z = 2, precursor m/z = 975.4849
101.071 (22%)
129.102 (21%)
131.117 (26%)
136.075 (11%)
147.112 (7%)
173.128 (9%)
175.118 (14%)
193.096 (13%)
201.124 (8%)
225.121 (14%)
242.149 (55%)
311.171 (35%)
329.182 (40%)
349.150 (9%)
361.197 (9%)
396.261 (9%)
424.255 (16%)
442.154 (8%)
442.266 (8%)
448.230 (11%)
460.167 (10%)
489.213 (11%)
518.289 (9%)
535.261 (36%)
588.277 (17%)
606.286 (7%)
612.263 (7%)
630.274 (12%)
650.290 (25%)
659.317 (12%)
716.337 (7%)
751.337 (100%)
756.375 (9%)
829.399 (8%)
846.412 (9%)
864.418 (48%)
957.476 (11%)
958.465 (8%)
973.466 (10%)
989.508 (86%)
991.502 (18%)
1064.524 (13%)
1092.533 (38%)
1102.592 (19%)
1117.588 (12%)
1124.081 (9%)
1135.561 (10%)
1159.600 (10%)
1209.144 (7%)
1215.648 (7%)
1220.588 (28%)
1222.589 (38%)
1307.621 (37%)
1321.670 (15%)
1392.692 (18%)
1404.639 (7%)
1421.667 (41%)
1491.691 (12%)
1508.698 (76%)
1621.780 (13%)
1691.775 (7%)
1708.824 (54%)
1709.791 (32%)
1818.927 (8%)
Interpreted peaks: 175.118: y1 +R; 361.197: y2 +W; 448.230: y3 +S; 535.261: y4 +S; 650.290: y5 +D; 751.337: y6 +T; 864.418: y7 +I; 1092.533: y9 +DL; 1220.588: y10 +Q; 1307.621: y11 +S; 1421.667: y12 +N; 1508.698: y13 +S; 1621.780: y14 +L; 1708.824: y15 +S; 242.149: b2 +LQ; 329.182: b3 +S; 442.266: b4 +L; 973.466: b9; 846.412: y7-18; 1404.639: y12-17; 1691.775: y15-17; 225.121: b2-17; 311.171: b3-18; 424.255: b4-18; 173.128: internal SL-28; 201.124: internal SL; 101.071: Imm-Q
Ranked matches:
  LQSLSNSQDLITDSSWR | high, 99%
PTMs: none
Formula: C82H132N24O31
Explained intensity: 59%
Backbone bonds with an ion: 15 of 16
Measured neutral mass: 1948.955 Da
Order not shown by the fragments: L1-Q2
Likely co-fragmented peptide: TGDADVAVSAGNTGALMAMAK (2+, m/z 975.97): 147.112: y1; 460.167: b5; 630.274: b7; 1064.524: y11; 1135.561: y12; 1222.589: y13; 1392.692: y15

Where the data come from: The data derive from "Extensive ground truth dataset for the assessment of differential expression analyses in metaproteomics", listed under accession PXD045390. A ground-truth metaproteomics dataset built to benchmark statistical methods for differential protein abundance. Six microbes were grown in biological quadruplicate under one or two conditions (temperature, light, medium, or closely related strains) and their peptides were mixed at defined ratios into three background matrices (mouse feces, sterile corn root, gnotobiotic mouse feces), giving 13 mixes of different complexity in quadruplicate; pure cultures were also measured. Digestion: trypsin. Precursors were fragmented using HCD; instrument: Orbitrap Exploris 480.